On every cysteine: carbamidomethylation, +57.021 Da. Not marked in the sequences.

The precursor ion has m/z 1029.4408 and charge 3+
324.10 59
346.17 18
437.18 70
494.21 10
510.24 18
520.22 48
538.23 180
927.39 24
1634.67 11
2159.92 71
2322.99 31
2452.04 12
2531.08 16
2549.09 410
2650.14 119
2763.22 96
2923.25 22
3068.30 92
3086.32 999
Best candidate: YCLTPEYPELGEPAHN(deam)HHAHN(deam)YYNSA (less likely); else YCLTPEYPELGEPAHNHHAHN(deam)YYN(deam)SA (less likely); else YCLTPEYPELGEPAHN(deam)HHAHNYYN(deam)SA (less likely)
The site of the modification is ambiguous.
Protein match: Calponin-1 (CNN1, P51911)
Position in protein: 272-297
Taxon: Homo sapiens
Explained peaks (top candidate): precursor at 3086.32; y22 at 2549.09; b4 at 538.23; y23 at 2650.14; y24 at 2763.22; y19 at 2159.92; b3 at 437.18; b2 at 324.10; b4-18 at 520.22; y20 at 2322.99; b7 at 927.39; y25 at 2923.25; a4 at 510.24; y22-18 at 2531.08; y21 at 2452.04; y14 at 1634.67

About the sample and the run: Source organism: Homo sapiens. Digested with trypsin. Spectra were acquired on timsTOF Pro. The software merged each recognised isotope cluster into one peak at charge 1.